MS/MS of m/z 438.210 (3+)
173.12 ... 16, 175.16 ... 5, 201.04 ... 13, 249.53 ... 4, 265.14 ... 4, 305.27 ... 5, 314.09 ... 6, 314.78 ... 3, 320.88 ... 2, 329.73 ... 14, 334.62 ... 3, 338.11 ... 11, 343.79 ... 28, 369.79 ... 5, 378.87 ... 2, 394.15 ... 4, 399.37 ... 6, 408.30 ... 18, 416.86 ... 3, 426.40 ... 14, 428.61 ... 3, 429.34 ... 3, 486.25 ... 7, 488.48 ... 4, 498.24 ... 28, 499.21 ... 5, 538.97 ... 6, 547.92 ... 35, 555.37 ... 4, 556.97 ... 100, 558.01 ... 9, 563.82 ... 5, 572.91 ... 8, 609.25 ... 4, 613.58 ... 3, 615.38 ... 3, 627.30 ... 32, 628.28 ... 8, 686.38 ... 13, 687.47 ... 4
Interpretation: SLKDLEEC(cam)YR [very high, 99%]
Modified residues: carbamidomethylation on C8 | Formula: C55H89N15O20S | Cleavages seen: 6 of 9 | Protein's organism: Bacillus subtilis | Neutral mass: 1311.608 Da | Stretches of unproven order: S1-L2, K3-L5
Annotation:
173.12 ... 16 = a2, 175.16 ... 5 = y1, 201.04 ... 13 = b2, 249.53 ... 4 = ?, 265.14 ... 4 = ?, 305.27 ... 5 = ?, 314.09 ... 6 = y4²⁺, 314.78 ... 3 = ?, 320.88 ... 2 = ?, 329.73 ... 14 = ?, 334.62 ... 3 = ?, 338.11 ... 11 = y2, 343.79 ... 28 = b6²⁺, 369.79 ... 5 = ?, 378.87 ... 2 = y5²⁺, 394.15 ... 4 = ?, 399.37 ... 6 = ?, 408.30 ... 18 = b7²⁺, 416.86 ... 3 = ?, 426.40 ... 14 = ?, 428.61 ... 3 = ?, 429.34 ... 3 = ?, 486.25 ... 7 = ?, 488.48 ... 4 = ?, 498.24 ... 28 = y3, 499.21 ... 5 = y3 isotope, 538.97 ... 6 = ?, 547.92 ... 35 = y8-H2O²⁺, 555.37 ... 4 = ?, 556.97 ... 100 = y8²⁺, 558.01 ... 9 = ?, 563.82 ... 5 = ?, 572.91 ... 8 = ?, 609.25 ... 4 = y4-H2O, 613.58 ... 3 = ?, 615.38 ... 3 = ?, 627.30 ... 32 = y4, 628.28 ... 8 = y4 isotope, 686.38 ... 13 = b6, 687.47 ... 4 = b6 isotope

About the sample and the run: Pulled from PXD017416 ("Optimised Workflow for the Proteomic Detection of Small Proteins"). The sample was obtained from Bacillus subtilis subsp. subtilis str. 168. The sample: strain: 168 trp+; material: cells (intracellular proteins); extract: Arg-C digest; method: LTQ Orbitrap Elite, CID. How were the ions fragmented? By CID. Fragment masses are of low resolution, good to about 0.5 m/z.